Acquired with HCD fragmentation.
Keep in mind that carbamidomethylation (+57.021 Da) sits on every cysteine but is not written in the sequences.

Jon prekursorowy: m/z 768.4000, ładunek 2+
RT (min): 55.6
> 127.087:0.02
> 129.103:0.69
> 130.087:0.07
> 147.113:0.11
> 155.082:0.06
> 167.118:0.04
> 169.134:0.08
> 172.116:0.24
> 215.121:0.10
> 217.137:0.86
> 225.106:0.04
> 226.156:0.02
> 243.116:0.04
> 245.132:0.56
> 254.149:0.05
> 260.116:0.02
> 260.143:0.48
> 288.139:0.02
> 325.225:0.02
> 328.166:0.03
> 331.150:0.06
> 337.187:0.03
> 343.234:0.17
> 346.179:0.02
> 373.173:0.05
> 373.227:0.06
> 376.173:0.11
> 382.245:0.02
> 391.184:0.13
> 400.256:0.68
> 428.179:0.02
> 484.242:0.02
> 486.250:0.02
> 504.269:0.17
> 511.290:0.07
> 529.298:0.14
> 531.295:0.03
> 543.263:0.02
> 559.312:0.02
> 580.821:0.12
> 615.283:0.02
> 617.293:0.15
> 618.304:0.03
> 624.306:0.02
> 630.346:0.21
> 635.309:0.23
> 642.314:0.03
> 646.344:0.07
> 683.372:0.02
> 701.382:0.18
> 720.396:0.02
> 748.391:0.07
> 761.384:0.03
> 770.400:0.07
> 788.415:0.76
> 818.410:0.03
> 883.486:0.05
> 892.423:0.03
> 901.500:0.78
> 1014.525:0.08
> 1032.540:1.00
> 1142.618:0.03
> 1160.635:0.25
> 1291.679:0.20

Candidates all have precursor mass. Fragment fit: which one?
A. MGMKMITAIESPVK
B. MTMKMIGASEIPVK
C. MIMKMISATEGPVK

(C)
b and y ions matched: 3 for A, 2 for B and 18 for C.

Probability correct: 0.99
Marked peaks: [(147.113, "y(1) +K"), (343.234, "y(3) +PV"), (400.256, "y(4) +G"), (529.298, "y(5) +E"), (630.346, "y(6) +T"), (701.382, "y(7) +A"), (788.415, "y(8) +S"), (901.500, "y(9) +I"), (1032.540, "y(10) +M"), (1160.635, "y(11) +K"), (580.821, "y(11)++"), (1291.679, "y(12) +M"), (646.344, "y(12)++"), (245.132, "b(2) +MI"), (376.173, "b(3) +M"), (504.269, "b(4) +K"), (635.309, "b(5) +M"), (748.391, "b(6) +I"), (129.103, "y(1)-H2O"), (130.087, "y(1)-NH3"), (325.225, "y(3)-H2O"), (382.245, "y(4)-H2O"), (511.290, "y(5)-H2O"), (683.372, "y(7)-H2O"), (770.400, "y(8)-H2O"), (883.486, "y(9)-H2O"), (1014.525, "y(10)-H2O"), (1142.618, "y(11)-H2O"), (617.293, "b(5)-H2O"), (217.137, "a(2)"), (720.396, "a(6)"), (127.087, "internal GP-CO"), (155.082, "internal GP"), (254.149, "internal GPV"), (260.143, "internal MK"), (373.227, "internal IMK"), (391.184, "internal MKM")]